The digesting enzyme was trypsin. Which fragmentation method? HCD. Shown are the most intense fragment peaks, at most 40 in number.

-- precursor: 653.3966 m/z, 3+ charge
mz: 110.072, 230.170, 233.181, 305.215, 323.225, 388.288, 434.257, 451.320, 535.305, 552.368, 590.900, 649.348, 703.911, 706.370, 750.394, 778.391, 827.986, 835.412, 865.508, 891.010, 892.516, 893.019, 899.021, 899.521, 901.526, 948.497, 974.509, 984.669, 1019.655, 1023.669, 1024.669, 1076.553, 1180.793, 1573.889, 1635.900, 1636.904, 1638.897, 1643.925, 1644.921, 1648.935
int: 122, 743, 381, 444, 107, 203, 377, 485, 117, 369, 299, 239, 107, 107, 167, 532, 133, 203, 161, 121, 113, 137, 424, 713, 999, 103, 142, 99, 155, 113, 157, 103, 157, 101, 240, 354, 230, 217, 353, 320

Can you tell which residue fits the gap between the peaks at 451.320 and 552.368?
The distance between the peaks is 101.048, which fits the residue mass of threonine (T), 101.048.

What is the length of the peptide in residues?
The peptide has 9 residues.

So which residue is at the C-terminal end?
K = lysine.

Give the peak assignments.
451.320	y1 +K[TMTpro]
552.368	y2 +T
984.669	y3 +K[TMTpro]
1180.793	y5 +PV
590.900	y5++
434.257	b1 +[TMTpro]-E
535.305	b2 +T
649.348	b3 +N
778.391	b4 +E
974.509	b6 +PV
703.911	b7++ +K[TMTpro]
750.394	a4
305.215	intact tag

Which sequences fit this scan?
[TMTpro]-ETNEPVK[TMTpro]TK[TMTpro] (secure)

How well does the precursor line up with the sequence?
Against the calculated m/z of 653.3961, the error is +0.7 ppm.

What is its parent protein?
X-ray repair cross-complementing protein 6 (XRCC6, P12956, Homo sapiens), residues 291 to 299.